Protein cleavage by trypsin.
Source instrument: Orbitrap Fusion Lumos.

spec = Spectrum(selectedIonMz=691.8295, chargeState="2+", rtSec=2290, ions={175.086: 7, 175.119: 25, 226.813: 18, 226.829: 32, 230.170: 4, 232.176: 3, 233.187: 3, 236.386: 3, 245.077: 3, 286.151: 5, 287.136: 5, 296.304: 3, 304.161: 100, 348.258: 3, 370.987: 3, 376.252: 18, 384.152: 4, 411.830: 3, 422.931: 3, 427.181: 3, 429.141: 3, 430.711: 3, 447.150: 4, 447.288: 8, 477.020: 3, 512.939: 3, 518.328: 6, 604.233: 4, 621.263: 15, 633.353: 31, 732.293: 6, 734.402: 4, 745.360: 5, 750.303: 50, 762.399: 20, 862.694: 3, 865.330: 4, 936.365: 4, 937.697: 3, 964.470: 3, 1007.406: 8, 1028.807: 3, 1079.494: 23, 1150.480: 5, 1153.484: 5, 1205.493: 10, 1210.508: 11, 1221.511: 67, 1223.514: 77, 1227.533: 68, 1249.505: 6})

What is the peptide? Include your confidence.
[TMTpro]-AAADEW[Oxidation]DER [90%]

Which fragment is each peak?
[(304.161, "y2"), (750.303, "y5"), (633.353, "b4"), (175.119, "y1"), (1079.494, "b7"), (762.399, "b5"), (376.252, "b1"), (621.263, "y4"), (1007.406, "y8"), (447.288, "b2"), (518.328, "b3"), (732.293, "y5-H2O"), (287.136, "y2-NH3"), (286.151, "y2-H2O"), (447.150, "int(DEW[Oxidation])"), (936.365, "y7"), (865.330, "y6"), (734.402, "a5"), (604.233, "y4-NH3"), (964.470, "b6"), (429.141, "int(DEW[Oxidation]-H2O)"), (348.258, "a1"), (245.077, "int(DE)")]

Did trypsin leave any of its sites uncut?
Missed cleavages: none.

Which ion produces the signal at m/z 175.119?
m/z 175.119 = y1; the last residue (R), charge 1+.

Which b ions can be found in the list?
b1, b2, b3, b4, b5, b6 and b7.

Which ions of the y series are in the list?
y1, y2, y4, y5, y6, y7 and y8.